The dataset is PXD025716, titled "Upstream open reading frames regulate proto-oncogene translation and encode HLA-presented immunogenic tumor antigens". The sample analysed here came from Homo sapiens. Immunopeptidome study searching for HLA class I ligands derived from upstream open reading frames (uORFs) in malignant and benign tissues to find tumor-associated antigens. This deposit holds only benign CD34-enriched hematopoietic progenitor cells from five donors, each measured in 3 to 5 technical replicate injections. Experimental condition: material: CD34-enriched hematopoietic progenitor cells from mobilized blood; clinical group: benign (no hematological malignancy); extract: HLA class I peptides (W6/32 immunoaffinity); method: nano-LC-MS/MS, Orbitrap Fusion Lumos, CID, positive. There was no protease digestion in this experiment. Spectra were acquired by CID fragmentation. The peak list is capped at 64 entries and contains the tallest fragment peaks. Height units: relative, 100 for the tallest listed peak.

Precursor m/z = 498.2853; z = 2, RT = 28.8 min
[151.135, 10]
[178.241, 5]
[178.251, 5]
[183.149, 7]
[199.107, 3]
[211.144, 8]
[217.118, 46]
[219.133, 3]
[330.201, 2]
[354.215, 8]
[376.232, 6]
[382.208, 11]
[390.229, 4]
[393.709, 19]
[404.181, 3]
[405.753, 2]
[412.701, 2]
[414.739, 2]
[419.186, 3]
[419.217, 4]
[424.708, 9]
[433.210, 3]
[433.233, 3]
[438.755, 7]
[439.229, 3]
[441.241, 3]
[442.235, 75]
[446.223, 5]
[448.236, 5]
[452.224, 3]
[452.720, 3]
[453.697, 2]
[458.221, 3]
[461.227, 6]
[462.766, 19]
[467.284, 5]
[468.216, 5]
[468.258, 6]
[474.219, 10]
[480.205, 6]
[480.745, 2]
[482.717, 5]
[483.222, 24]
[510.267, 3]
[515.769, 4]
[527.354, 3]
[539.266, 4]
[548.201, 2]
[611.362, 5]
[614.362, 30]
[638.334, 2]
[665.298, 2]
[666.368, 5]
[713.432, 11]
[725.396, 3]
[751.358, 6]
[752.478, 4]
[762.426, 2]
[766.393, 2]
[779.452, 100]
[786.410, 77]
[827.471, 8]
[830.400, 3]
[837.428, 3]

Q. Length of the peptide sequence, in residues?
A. 9 residues.

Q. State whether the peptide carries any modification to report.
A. No, none.

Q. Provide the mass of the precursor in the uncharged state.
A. 994.556 Da, found by subtracting 1.00728 from the m/z and multiplying the difference by 2.

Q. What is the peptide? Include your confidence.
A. {"APNVQRIPT": "firm"}

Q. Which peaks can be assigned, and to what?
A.
ion	m/z
y2+	217.12
y3+	330.20
y5+	614.36
y6+	713.43
y7+	827.47
y8++	462.77
b4+	382.21
b5+	510.27
b6+	666.37
b7+	779.45
b7++	390.23
b8++	438.76
y2-H2O+	199.11
b7-NH3+	762.43
a4+	354.22
int PNVQ	439.23

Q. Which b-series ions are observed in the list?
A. b4, b5, b6, b7 and b8.

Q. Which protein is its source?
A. RNA-binding protein 47 (RBM47, A0AV96), residues 525 to 533.

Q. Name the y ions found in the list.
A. y2, y3, y5, y6, y7 and y8.

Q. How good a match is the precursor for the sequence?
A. That is an error of +0.1 ppm, since the calculated m/z is 498.2853.